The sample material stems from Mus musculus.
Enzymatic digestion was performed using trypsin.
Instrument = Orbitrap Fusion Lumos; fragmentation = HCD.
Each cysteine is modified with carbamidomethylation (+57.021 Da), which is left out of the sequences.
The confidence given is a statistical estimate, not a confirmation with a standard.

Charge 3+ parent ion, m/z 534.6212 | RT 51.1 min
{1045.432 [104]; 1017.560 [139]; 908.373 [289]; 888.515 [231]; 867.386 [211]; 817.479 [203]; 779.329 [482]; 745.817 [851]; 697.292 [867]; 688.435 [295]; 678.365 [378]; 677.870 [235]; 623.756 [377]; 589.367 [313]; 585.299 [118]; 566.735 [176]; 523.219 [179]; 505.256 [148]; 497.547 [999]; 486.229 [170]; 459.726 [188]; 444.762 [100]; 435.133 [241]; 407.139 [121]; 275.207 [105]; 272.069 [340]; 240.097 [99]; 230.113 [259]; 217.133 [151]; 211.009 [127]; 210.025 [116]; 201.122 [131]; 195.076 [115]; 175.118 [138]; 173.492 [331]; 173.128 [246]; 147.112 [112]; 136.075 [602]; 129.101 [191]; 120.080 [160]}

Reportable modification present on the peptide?
No, none to report.

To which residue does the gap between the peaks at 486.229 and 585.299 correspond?
The difference is 99.070, which corresponds to valine (V), residue mass 99.068.

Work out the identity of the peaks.
y12-NH3(2+) at 678.365; y5 at 589.367; y6 at 688.435; b2 at 230.113; y12-H2O(2+) at 677.870; y8 at 888.515; y7 at 817.479; y1-H2O at 129.101; b4 at 486.229; y9 at 1017.560; b5 at 585.299; y1 at 147.112; y2 at 275.207; y8(2+) at 444.762

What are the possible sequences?
TQQQVEAEVSNIKK
Conf.: 99%
Probable co-eluting peptide: IPFNSHEGGCGAAMR, 3+, precursor 535.24. Ions: y1 at 175.118; y5 at 505.256; y8 at 779.329; y9 at 908.373; y10 at 1045.432